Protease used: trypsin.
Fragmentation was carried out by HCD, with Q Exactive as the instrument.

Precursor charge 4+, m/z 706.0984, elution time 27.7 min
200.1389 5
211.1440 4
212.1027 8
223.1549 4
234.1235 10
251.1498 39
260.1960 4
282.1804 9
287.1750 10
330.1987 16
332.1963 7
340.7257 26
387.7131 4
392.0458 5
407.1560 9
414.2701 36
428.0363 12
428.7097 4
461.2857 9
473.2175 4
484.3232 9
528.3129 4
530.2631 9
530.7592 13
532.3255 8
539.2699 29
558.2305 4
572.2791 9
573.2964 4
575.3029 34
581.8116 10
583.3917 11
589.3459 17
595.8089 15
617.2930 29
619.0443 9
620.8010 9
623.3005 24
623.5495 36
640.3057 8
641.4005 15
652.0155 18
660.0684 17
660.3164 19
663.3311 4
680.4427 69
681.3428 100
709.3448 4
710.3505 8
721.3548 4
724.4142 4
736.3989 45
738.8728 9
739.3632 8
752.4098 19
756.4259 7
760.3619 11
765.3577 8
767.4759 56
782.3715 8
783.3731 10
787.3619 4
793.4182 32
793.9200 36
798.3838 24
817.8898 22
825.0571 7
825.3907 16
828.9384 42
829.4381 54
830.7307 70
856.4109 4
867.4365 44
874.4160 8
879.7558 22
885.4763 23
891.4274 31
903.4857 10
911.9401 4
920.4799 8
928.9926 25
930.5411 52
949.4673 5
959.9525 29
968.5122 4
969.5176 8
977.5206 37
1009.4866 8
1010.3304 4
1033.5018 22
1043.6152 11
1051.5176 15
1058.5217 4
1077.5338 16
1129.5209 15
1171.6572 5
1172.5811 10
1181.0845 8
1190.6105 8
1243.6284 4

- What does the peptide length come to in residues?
  The peptide is 25 residues long.

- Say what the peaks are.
  330.1987 is y5^2+; 332.1963 is b3; 387.7131 is y6^2+; 572.2791 is PNGGFV internal; 575.3029 is y9^2+; 623.3005 is y22^4+; 623.5495 is y22^4+ 13C; 640.3057 is y16^3+; 660.0684 is y23^4+; 660.3164 is y23^4+ 13C; 681.3428 is y11^2+; 760.3619 is y20^3+; 782.3715 is y13^2+; 798.3838 is y21^3+; 817.8898 is y14^2+; 830.7307 is y22^3+; 879.7558 is y23^3+; 891.4274 is y15^2+; 959.9525 is b18^2+; 1009.4866 is y17^2+

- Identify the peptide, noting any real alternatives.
  AIFPNGGFVHFASDPDFVEDRQTVR 0.99
Probably mixed in: LHPIAGYDPSLANPLRSDFDLNPGLK (4+), giving 251.1498 is b2; 260.1960 is y2; 414.2701 is y4; 461.2857 is b4; 528.3129 is y5; 532.3255 is b5; 589.3459 is b6; 641.4005 is y6; 752.4098 is b7; 756.4259 is y7; 867.4365 is b8; 903.4857 is y8; 1051.5176 is b10